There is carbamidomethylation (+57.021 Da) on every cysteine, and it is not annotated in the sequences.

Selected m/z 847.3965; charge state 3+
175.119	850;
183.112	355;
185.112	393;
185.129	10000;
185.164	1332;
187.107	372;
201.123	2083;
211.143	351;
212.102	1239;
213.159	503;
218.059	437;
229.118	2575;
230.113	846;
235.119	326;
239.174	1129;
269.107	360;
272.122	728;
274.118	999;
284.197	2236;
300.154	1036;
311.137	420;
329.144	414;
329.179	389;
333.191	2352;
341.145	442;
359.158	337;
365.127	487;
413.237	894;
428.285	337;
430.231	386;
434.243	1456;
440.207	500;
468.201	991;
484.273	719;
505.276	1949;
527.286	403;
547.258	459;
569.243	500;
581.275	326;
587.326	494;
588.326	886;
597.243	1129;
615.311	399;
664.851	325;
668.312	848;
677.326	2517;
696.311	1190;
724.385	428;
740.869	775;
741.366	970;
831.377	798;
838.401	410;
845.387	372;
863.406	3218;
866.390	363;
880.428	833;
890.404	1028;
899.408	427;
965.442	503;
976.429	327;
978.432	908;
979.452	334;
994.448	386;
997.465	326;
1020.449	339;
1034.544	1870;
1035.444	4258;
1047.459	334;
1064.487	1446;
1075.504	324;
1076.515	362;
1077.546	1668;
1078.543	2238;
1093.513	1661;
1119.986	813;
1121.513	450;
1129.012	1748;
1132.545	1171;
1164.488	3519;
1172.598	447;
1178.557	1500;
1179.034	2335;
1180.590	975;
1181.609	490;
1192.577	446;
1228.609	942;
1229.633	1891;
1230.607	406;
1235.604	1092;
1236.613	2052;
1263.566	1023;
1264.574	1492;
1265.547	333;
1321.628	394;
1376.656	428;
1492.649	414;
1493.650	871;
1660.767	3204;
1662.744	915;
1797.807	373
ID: ALVEAQMHPATQVEGDWGDATWK (strong, 90%)
Mods: none
Molecular formula: C112H166N30O36S
Calculated mass: 2539.1802 Da
Error: -4.9 ppm
Bond coverage: 17 of 22
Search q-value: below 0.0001
Protein match: PilZ domain-containing protein (MXAN_0029, Q1DGB1)
Position in protein: 343-365
What each peak is:
185.129,b2
185.164,internal-LV-28
201.123,internal-VE-28
212.102,internal-TQ-18
213.159,internal-LV
229.118,internal-VE
230.113,internal-TQ
235.119,internal-HP
269.107,internal-MH
284.197,b3
300.154,internal-VEA
311.137,internal-EAQ-18
329.144,internal-EAQ
329.179,internal-TQV
333.191,y2
413.237,b4
434.243,y3
468.201,internal-AQMH
484.273,b5
505.276,y4
677.326,y6
696.311,y12^2
845.387,y7-18
863.406,y7
880.428,b8
890.404,y16-18^2
899.408,y16^2
978.432,y8
1020.449,y18-17^2
1035.444,y9
1064.487,y19^2
1119.986,y20-18^2
1129.012,y20^2
1132.545,b11-17
1164.488,y10
1178.557,y21^2
1263.566,y11
1264.574,y11 isotope
1492.649,y13
1660.767,y15
1797.807,y16

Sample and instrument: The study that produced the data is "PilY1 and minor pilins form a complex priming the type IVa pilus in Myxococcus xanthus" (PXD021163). Taxonomy: Myxococcus xanthus DK 1622. Sample conditions: strain: DK1622 derivative. The protease here was trypsin. Acquisition was done on Q Exactive.